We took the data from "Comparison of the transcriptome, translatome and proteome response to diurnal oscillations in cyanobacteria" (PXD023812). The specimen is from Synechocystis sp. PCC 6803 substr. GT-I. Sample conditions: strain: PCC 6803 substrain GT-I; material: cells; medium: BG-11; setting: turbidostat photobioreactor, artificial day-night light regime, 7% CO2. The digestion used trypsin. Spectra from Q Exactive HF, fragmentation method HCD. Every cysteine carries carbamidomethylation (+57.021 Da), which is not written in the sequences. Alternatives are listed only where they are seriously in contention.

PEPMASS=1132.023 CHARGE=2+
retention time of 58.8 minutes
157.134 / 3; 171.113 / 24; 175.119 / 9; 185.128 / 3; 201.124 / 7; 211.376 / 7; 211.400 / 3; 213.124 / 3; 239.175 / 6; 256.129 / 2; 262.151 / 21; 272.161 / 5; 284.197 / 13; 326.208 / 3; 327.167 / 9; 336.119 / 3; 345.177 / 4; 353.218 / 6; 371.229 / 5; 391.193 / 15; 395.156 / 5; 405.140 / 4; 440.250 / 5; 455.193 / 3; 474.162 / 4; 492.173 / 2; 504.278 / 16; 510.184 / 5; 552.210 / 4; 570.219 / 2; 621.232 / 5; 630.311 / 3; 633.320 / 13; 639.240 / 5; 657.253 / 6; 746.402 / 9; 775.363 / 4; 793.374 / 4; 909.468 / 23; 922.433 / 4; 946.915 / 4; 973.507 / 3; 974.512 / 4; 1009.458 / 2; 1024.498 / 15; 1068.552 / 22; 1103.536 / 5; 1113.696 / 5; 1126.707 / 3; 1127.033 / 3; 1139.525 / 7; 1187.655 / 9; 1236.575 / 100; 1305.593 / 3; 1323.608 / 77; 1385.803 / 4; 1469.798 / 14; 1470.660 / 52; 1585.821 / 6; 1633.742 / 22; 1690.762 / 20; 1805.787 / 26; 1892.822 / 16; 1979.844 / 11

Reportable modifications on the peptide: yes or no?
Yes, deamidation on N6.

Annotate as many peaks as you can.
{"y10": 1236.575, "y11": 1323.608, "y15": 1805.787, "b2": 171.113, "y7": 909.468, "y13": 1633.742, "y2": 262.151, "y14": 1690.762, "y16": 1892.822, "y4": 504.278, "y8": 1024.498, "y3": 391.193, "y5": 633.320, "b3": 284.197, "y17": 1979.844, "y1": 175.119, "y6": 746.402, "LS internal": 201.124, "y9": 1139.525, "b4-18": 353.218, "b5-18": 440.250, "b4": 371.229, "ALS internal": 272.161, "y16^2": 946.915, "b8": 793.374, "b9-18": 922.433, "b8-18": 775.363, "y11-18": 1305.593, "b7": 630.311, "AL-28 internal": 157.134, "GYFS internal": 455.193, "N(+0.98)GY internal": 336.119, "AL internal": 185.128, "b10-18": 1009.458}

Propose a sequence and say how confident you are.
  VALSSN(+0.98)GYFSPDDYLELESR - near certain

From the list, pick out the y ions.
y1, y2, y3, y4, y5, y6, y7, y8, y9, y10, y11, y13, y14, y15, y16 and y17.

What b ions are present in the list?
b2, b3, b4, b7 and b8.